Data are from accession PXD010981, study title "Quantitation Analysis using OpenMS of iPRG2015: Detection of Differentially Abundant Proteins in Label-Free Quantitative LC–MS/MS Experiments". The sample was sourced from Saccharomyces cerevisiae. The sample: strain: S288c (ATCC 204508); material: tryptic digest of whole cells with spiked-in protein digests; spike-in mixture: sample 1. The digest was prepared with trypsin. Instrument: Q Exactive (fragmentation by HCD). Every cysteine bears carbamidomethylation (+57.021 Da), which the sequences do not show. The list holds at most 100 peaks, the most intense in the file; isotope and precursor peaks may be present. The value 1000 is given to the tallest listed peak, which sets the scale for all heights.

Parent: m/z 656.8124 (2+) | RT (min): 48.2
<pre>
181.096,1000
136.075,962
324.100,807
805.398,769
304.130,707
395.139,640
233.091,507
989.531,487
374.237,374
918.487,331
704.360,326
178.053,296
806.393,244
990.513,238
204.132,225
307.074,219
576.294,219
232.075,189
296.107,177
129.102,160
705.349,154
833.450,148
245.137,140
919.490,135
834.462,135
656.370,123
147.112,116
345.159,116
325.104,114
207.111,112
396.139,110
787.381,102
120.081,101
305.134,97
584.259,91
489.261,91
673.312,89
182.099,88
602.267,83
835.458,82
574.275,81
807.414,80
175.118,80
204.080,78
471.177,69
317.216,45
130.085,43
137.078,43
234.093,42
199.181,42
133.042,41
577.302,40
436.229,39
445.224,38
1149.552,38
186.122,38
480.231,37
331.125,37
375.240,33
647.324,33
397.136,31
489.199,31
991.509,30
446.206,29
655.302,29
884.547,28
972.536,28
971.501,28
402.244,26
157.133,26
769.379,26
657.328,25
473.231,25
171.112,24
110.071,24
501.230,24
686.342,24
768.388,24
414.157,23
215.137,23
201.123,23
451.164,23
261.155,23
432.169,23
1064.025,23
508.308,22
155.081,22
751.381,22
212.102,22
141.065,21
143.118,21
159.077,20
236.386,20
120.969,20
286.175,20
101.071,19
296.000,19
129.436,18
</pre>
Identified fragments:
147.112	y1
204.132	y2
317.216	y3
374.237	y4
489.261	y5
576.294	y6
647.324	y7
704.360	y8
805.398	y9
918.487	y10
989.531	y11
1149.552	y12
324.100	b2
395.139	b3
129.102	y1-H2O
130.085	y1-NH3
186.122	y2-H2O
686.342	y8-H2O
787.381	y9-H2O
971.501	y11-H2O
296.107	a2
141.065	int TG-H2O
143.118	int GI-CO
159.077	int TG
171.112	int GI
204.080	int CA-CO
215.137	int IT
232.075	int CA
286.175	int AIT
331.125	int GASD
345.159	int CAI
446.206	int CAIT
133.042	immonium C(cam)
136.075	immonium Y
137.078	immonium Y 13C
325.104	b2 13C
375.240	y4 13C
396.139	b3 13C
577.302	y6 13C
919.490	y10 13C
Putative peptide: YCAITGASDGIGK
Posterior probability: 99%
Elemental formula: C55H89N15O20S | Monoisotopic mass: 1311.6129 Da | Error: -2.0 ppm | Cleavages seen: 12 of 12 | Organism: Saccharomyces cerevisiae | Measured neutral mass: 1311.610 Da